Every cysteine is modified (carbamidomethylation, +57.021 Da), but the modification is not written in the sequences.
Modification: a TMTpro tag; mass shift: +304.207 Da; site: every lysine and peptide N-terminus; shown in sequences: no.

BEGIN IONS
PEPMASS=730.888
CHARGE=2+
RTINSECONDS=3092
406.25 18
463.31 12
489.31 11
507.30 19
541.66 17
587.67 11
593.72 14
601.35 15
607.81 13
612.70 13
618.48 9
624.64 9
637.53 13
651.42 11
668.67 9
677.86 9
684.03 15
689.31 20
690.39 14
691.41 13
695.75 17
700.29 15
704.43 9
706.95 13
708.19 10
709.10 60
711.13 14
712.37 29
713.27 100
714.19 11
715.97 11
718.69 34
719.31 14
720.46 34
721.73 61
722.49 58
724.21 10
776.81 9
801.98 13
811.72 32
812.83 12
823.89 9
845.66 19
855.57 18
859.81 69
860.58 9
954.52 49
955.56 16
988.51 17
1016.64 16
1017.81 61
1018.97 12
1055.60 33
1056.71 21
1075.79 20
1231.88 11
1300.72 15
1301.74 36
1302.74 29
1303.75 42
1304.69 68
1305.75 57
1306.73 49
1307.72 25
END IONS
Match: TTPQQGASGPGR
Match probability: 90%
Modifications: only the fixed ones
Elemental formula: C54[13C]7H102N18[15N]2O21
Calculated mass: 1459.7704 Da
Bonds covered: 5 of 11
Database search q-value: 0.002
Source protein: Rho guanine nucleotide exchange factor 5 (ARHGEF5, Q12774)
Position in protein: 971-982
Measured neutral mass: 1459.761 Da
Interpreted peaks: 721.73 p-H2O 2+ | 954.52 y10 | 1055.60 y11 | 712.37 y8-NH3 | 1056.71 y11 isotope | 1075.79 b8 | 507.30 b2 | 406.25 b1 | 988.51 b7 | 955.56 y10 isotope | 601.35 y7 | 489.31 b2-H2O | 704.43 a4

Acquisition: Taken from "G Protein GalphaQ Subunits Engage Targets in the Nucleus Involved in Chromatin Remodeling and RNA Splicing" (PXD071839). Organism: Homo sapiens. The protease used was trypsin. Acquisition: CID on Orbitrap Fusion. Low-resolution MS/MS; allow 0.5 m/z on fragment masses.